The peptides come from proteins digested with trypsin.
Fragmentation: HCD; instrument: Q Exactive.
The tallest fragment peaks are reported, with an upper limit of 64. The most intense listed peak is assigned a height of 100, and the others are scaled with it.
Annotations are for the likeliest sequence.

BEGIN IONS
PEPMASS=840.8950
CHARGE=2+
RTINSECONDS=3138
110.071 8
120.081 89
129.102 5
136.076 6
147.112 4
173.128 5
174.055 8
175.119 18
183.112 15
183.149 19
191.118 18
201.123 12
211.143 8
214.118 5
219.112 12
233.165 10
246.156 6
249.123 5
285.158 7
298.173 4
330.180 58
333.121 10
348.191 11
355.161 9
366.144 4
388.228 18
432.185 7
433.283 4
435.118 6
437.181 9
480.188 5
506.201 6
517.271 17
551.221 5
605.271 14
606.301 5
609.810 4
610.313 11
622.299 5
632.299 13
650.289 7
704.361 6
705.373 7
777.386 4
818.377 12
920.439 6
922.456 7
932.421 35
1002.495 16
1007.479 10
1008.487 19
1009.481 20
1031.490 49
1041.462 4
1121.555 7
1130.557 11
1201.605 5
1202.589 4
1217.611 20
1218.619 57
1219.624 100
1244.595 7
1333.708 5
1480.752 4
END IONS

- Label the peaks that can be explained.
  y1 +R (175.12); y2 +A (246.16); y4 +AA (388.23); y5 +E (517.27); y6 +D (632.30); y7 +W (818.38); y8 +N (932.42); y9 +V (1031.49); y10 +V (1130.56); y11 +N (1244.60); b2 +AF (219.11); b3 +W[+31.9898] (437.18); b4 +N (551.22); b5 +V (650.29); a2 (191.12); a5 (622.30); internal AAA (214.12); internal W[+31.9898]NV (432.19); internal FW[+31.9898]N (480.19); imm. F (120.08)

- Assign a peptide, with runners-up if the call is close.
  AFW[+31.9898]NVVNWDEAAAR
Assignment confidence: 0.90
Alternative assignments: none

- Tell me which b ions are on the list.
  b2, b3, b4 and b5.

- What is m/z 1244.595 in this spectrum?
  m/z 1244.595, ion y11, the last 11 residues (NVVNWDEAAAR), charge 1+.